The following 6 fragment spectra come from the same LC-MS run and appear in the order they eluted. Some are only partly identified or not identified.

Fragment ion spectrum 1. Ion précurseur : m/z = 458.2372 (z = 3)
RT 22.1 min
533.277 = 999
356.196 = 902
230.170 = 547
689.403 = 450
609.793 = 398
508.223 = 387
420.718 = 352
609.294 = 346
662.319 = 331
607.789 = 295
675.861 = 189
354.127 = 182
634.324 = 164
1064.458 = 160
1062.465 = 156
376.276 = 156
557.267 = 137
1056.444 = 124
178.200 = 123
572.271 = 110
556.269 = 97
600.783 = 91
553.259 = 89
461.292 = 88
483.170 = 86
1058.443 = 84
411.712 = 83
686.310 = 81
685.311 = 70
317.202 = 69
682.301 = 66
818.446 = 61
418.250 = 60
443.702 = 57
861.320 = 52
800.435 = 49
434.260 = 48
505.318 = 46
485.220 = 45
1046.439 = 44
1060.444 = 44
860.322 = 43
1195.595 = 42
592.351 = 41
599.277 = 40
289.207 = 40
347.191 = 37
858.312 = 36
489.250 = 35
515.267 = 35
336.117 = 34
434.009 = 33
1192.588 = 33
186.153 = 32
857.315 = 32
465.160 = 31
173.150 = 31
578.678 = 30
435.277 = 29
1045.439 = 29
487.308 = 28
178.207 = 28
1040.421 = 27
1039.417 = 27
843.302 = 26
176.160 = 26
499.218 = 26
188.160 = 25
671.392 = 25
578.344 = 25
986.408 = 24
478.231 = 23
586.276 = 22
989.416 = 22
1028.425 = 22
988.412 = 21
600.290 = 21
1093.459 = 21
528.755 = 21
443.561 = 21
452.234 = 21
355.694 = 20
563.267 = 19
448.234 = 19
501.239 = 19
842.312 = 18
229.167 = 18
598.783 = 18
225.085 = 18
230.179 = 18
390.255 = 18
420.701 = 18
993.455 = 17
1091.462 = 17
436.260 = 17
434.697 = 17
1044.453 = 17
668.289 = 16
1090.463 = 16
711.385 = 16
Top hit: no reliable match

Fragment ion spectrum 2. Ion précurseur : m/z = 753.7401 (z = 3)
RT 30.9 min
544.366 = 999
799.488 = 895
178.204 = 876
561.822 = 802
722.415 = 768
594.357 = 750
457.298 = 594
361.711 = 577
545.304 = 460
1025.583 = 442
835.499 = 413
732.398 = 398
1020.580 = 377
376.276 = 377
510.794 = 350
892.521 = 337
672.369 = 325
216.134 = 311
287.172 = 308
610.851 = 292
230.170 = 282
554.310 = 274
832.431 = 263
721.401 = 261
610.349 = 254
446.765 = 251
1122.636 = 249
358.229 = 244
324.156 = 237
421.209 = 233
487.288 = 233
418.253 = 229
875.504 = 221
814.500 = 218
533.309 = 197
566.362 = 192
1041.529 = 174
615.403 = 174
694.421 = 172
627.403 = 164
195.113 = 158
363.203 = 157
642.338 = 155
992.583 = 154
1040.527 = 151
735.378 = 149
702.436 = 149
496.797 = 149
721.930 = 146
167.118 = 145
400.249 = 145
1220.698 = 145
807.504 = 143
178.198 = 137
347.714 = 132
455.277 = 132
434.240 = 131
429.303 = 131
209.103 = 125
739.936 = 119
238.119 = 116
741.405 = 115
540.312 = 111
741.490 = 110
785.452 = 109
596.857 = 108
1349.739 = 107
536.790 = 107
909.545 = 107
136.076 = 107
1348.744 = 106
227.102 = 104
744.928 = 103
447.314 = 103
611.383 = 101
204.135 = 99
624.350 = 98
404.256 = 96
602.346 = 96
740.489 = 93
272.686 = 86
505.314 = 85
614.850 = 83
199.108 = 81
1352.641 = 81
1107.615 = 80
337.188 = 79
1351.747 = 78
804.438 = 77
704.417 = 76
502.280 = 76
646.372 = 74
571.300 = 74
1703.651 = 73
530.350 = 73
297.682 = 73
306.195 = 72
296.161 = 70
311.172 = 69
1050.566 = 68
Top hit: HAPPPAAVNGQPPPEPSAPAK(+229.16)
Estimated confidence: confident, 98%
Modifications: a TMT 6/10/11-plex tag on K21 | Intensity explained: 33%
Peak identities: y3 = 544.366 | y6 = 799.488 | y9^2+ = 561.822 | y8 = 1025.583 | y1 = 376.276 | y10^2+ iso1 = 610.851 | tag ion = 230.170 | y10^2+ = 610.349 | y9 = 1122.636 | int(PPE) = 324.156 | int(PPPE) = 421.209 | int(PPPAAV) = 533.309 | b11 iso1 = 1041.529 | y4 = 615.403 | int(APPP) = 363.203 | b7 = 642.338 | b11 = 1040.527 | y5 = 702.436 | y6^2+ = 400.249 | int(PPPAA) = 434.240 | y2-H2O = 429.303 | b2 = 209.103 | b8 = 741.405 | y2 = 447.314 | y3^2+ = 272.686 | int(PPAA) = 337.188 | b6 = 571.300

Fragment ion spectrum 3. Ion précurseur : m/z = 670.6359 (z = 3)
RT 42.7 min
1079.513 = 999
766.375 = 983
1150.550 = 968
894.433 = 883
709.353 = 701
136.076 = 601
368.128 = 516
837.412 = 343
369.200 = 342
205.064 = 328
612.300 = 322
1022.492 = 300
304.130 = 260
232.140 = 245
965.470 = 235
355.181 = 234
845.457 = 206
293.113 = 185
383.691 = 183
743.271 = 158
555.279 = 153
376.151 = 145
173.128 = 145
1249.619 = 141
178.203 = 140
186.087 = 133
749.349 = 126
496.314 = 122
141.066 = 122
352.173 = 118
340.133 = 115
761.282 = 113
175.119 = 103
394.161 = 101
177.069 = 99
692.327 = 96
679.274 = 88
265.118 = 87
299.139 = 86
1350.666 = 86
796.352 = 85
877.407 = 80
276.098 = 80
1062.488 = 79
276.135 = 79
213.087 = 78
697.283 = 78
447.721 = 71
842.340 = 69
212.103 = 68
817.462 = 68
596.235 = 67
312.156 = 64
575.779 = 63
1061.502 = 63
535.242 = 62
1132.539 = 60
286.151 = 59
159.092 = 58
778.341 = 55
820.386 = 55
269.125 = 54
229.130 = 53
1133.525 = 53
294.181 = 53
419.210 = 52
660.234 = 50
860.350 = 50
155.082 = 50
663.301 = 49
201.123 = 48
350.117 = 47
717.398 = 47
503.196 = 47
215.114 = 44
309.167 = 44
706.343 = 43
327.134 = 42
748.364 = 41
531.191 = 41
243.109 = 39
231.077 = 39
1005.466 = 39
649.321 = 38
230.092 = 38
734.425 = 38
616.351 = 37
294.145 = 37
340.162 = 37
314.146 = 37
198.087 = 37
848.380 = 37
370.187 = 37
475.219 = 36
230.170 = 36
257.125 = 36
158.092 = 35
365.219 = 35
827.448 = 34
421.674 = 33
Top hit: M(+15.99)GYYETVAGGAGAGPGWHGR
Estimated confidence: confident, 99%
Modifications: oxidation on M1 | Intensity explained: 85%
Peak identities: y12 = 1079.513 | y7 = 766.375 | y13 = 1150.550 | y9 = 894.433 | y6 = 709.353 | immonium Y = 136.076 | b3 = 368.128 | y8 = 837.412 | y3 = 369.200 | b2 = 205.064 | y5 = 612.300 | y11 = 1022.492 | b3-CH4SO = 304.130 | y2 = 232.140 | y10 = 965.470 | y6^2+ = 355.181 | int(YE) = 293.113 | y7^2+ = 383.691 | b6-H2O = 743.271 | y4 = 555.279 | int(YET-H2O) = 376.151 | int(TV-CO) = 173.128 | y14 = 1249.619 | int(AGG) = 186.087 | y7-NH3 = 749.349 | b2-CH4SO = 141.066 | y3-NH3 = 352.173 | a3 = 340.133 | b6 = 761.282 | y1 = 175.119 | int(YET) = 394.161 | a2 = 177.069 | y6-NH3 = 692.327 | int(YE-CO) = 265.118 | int(YY-CO) = 299.139 | y15 = 1350.666 | b7-CH4SO = 796.352 | y9-NH3 = 877.407 | y12-NH3 = 1062.488 | b6-CH4SO = 697.283 | y9^2+ = 447.721 | b7-H2O = 842.340 | int(GPG) = 212.103 | b5-CH4SO = 596.235 | y13^2+ = 575.779 | int(PGWHG) = 535.242 | immonium W = 159.092 | y8-NH3 = 820.386 | y13-NH3 = 1133.525 | y8^2+ = 419.210 | b5 = 660.234 | b7 = 860.350 | int(GP) = 155.082 | int(TV) = 201.123 | b3-H2O = 350.117 | a4 = 503.196 | y2-NH3 = 215.114 | int(YY) = 327.134 | b4 = 531.191 | int(GGAG) = 243.109 | y11-NH3 = 1005.466 | int(AGGA) = 257.125 | y1-NH3 = 158.092

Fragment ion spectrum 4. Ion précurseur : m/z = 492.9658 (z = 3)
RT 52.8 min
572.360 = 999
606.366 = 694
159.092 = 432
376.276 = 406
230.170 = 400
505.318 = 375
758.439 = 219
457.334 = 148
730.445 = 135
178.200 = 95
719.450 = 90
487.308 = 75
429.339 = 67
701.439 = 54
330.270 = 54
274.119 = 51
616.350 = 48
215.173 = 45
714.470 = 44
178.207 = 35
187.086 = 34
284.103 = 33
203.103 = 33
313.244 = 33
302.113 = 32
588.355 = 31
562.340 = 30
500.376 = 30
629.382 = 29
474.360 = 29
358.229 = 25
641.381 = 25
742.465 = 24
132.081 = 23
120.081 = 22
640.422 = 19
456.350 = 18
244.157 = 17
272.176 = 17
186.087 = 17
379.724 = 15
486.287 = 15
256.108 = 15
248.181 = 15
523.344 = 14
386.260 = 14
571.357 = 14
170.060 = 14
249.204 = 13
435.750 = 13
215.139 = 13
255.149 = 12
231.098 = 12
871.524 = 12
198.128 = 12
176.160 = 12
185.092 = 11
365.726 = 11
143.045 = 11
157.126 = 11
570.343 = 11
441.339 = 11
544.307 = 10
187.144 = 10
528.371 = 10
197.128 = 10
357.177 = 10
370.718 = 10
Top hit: K(+229.16)VDWLTEK(+229.16)
Estimated confidence: probable, 90%
Modifications: a TMT 6/10/11-plex tag on K1 and a TMT 6/10/11-plex tag on K8 | Intensity explained: 82%
Peak identities: b3 = 572.360 | y3 = 606.366 | immonium W = 159.092 | y1 = 376.276 | tag ion = 230.170 | y2 = 505.318 | b4 = 758.439 | b2 = 457.334 | a4 = 730.445 | y4 = 719.450 | y2-H2O = 487.308 | a2 = 429.339 | y4-H2O = 701.439 | a1 = 330.270 | int(DW-CO) = 274.119 | int(TE-CO) = 203.103 | int(DW) = 302.113 | y3-H2O = 588.355 | y2-H2O^2+ = 244.157 | b4^2+ = 379.724 | int(LT) = 215.139 | int(TE) = 231.098 | b5 = 871.524 | int(LT-CO) = 187.144 | int(LT-H2O) = 197.128 | b4-H2O^2+ = 370.718

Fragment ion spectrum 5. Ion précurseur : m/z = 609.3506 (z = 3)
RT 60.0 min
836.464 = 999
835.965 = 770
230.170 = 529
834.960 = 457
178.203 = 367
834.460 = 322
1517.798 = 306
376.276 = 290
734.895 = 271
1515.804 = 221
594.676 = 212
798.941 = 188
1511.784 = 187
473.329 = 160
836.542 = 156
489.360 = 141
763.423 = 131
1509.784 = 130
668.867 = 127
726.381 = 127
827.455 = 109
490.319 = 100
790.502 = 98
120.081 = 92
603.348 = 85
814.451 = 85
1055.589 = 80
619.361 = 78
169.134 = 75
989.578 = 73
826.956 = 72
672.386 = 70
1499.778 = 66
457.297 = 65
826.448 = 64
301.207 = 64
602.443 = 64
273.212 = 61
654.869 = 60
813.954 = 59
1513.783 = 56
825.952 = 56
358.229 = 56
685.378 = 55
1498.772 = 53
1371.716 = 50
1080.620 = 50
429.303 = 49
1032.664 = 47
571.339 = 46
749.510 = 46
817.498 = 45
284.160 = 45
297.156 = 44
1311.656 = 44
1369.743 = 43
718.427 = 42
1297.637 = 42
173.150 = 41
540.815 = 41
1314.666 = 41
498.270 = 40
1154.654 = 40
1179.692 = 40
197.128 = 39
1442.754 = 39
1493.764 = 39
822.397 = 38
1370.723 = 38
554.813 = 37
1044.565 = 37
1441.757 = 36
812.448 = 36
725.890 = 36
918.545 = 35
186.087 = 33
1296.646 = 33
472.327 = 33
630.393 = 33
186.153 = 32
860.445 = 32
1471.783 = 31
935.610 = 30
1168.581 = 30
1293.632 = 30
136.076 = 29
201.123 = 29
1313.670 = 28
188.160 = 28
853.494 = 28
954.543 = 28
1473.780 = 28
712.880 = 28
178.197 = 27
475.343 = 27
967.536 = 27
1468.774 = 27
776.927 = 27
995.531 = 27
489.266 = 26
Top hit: no confident match

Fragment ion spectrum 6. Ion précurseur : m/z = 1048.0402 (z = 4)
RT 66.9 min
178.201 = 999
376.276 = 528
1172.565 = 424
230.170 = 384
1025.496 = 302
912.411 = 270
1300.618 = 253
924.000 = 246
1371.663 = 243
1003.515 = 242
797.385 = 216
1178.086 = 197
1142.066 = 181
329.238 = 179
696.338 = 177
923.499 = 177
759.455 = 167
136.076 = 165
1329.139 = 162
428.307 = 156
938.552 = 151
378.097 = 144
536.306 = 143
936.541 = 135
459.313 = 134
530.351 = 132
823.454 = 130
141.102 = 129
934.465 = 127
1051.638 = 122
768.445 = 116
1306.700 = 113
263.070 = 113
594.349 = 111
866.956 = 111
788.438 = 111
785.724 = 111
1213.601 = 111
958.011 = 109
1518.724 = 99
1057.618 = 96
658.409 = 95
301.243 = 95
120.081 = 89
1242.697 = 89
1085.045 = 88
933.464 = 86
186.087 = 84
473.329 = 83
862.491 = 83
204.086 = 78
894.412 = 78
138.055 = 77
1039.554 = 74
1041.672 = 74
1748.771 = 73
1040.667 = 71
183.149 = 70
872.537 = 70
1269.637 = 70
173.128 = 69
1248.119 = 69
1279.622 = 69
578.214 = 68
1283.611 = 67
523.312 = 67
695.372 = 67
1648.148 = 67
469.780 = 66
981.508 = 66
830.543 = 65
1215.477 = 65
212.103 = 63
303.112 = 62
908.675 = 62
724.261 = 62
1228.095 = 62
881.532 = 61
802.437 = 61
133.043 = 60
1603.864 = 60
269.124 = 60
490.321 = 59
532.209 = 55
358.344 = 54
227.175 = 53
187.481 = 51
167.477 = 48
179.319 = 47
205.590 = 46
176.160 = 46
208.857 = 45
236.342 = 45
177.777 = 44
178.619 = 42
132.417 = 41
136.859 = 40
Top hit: (+229.16)-VVPENLGLQEGTHELC(+57.02)YNAAC(+57.02)ALIGQGQLTQAM(+15.99)K(+229.16) as its M+1 isotope
Estimated confidence: probable, 95%
Modifications: a TMT 6/10/11-plex tag on the N-terminus, carbamidomethylation on C16, carbamidomethylation on C21, oxidation on M33 and a TMT 6/10/11-plex tag on K34 | Intensity explained: 39%
Peak identities: y1 = 376.276 | tag ion = 230.170 | b15^2+ iso1 = 924.000 | b16^2+ = 1003.515 | b18^2+ = 1142.066 | b1 = 329.238 | b15^2+ = 923.499 | y5-CH4SO = 759.455 | immonium Y = 136.076 | b2 = 428.307 | b7 = 938.552 | y6 = 936.541 | y2-CH4SO = 459.313 | y3-CH4SO = 530.351 | y5 = 823.454 | b8 = 1051.638 | b5 = 768.445 | y10 = 1306.700 | y3 = 594.349 | b14^2+ = 866.956 | y8-CH4SO = 1057.618 | y4-CH4SO = 658.409 | a1 = 301.243 | y10-CH4SO = 1242.697 | b17^2+ = 1085.045 | y6-CH4SO = 872.537 | y2 = 523.312 | int(AAC(+57.02)) = 303.112 | b6 = 881.532 | b13^2+ = 802.437 | immonium C(cam) = 133.043 | b13 = 1603.864

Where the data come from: In terms of species, the sample is from Mus musculus. Sample conditions: run type: fraction series; material: liver; genotype: Hlcs floxed; time: 24 h fasted; tmt mix: eGFP-injected control and iCre-injected Hlcs liver knockout; fraction: 7. Digestion: trypsin. These are HCD spectra acquired on Orbitrap Fusion Lumos.